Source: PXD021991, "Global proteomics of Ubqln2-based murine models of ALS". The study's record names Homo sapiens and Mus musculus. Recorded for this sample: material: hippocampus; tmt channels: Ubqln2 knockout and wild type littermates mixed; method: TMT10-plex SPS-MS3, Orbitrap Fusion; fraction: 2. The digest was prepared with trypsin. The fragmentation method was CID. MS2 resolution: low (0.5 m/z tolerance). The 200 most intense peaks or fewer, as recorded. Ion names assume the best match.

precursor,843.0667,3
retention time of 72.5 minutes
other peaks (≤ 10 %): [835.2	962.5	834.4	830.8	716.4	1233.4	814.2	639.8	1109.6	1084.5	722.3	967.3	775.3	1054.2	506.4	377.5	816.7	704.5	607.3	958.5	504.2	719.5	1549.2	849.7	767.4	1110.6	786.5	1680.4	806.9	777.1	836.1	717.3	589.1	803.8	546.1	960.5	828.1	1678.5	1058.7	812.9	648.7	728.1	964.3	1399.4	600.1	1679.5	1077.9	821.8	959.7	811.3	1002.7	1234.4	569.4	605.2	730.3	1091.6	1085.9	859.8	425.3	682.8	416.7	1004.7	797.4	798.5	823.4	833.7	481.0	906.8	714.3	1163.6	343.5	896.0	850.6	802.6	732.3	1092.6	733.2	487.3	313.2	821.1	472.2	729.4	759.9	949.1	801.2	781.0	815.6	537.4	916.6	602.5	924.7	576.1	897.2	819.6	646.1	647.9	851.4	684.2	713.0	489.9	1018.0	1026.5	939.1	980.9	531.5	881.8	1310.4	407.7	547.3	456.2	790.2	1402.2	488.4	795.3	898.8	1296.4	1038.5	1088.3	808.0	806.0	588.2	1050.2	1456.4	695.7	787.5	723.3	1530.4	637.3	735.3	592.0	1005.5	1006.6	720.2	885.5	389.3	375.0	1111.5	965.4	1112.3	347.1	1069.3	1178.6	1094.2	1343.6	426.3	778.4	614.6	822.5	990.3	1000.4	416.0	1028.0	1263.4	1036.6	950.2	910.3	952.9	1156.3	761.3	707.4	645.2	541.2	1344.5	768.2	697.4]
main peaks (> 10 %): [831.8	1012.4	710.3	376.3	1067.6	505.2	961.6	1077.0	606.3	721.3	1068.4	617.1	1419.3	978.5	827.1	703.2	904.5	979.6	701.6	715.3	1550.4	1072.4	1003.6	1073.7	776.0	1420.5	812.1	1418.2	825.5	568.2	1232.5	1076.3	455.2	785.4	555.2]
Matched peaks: y1 at 376.3, y2 at 505.2, y3 at 606.3, y4 at 721.3, y6 at 978.5, y7 at 1109.6, y7++ at 555.2, y11++ at 785.4, b2 at 455.2, b3 at 568.2, b4 at 715.3, b6 at 958.5, b7 at 1072.4, b8 at 1232.5, b8++ at 617.1, b11++ at 775.3, b14++ at 961.6, b15++ at 1012.4, b16++ at 1076.3, y4-H2O at 703.2, b4-H2O at 697.4, b12-H2O++ at 830.8, b16-H2O++ at 1067.6, b2 M+1 at 456.2, y2 M+1 at 506.4, b3 M+1 at 569.4, y3 M+1 at 607.3, y4 M+1 at 722.3, b6 M+1 at 959.7, y6 M+1 at 979.6, y7 M+1 at 1110.6, b8 M+1 at 1233.4
Ranking:
  [+229.1629]-PQLFQDNC[+57.0215]GEMEQDTEK[+229.1629] (confidence 99%)
Mods: a TMT 6/10/11-plex tag on the N-terminus, carbamidomethylation on C8 and a TMT 6/10/11-plex tag on K17
Theoretical neutral mass: 2526.1772 Da
Backbone bonds with an ion: 12 of 16
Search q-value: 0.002
Protein: Endonuclease domain-containing 1 protein (Endod1, Q8C522)
Position in protein: 262-278
Taxon: Mus musculus
Residues the ladder does not order: P1-Q2, Q5-D6, G9-E10, E12-Q13